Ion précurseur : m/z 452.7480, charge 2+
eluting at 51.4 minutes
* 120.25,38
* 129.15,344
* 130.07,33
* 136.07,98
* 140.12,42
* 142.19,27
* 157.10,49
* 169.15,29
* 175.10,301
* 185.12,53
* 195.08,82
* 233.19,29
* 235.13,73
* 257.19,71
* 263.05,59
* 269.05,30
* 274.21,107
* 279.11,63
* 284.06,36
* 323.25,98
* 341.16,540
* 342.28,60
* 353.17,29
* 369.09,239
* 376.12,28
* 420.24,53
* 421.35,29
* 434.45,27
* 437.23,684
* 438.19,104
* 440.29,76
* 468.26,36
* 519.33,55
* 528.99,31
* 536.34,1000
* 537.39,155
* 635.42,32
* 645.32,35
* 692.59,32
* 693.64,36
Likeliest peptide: (-17.03)-QTGVVYVR
Confidence: 99%
Modified residues: cyclisation to pyroglutamate on the N-terminus
Molecular formula: C41H65N11O12
Share of listed intensity explained: 63%
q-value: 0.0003
Peak identities: 175.10 = y1, 274.21 = y2, 437.23 = y3, 536.34 = y4, 635.42 = y5, 369.09 = b4, 468.26 = b5, 157.10 = y1-H2O, 257.19 = y2-NH3, 420.24 = y3-NH3, 519.33 = y4-NH3, 195.08 = b2-H2O, 185.12 = a2, 136.07 = Imm-Y, 438.19 = y3 isotope, 537.39 = y4 isotope

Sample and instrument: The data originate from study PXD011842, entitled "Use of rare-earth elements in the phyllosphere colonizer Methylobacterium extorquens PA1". Sample species: Methylorubrum extorquens PA1. Recorded for this sample: strain: PA1; material: bacterial cells. Proteolysis: trypsin. Spectra from Orbitrap Fusion, fragmentation method HCD. Fragment m/z values are accurate only to about 0.5.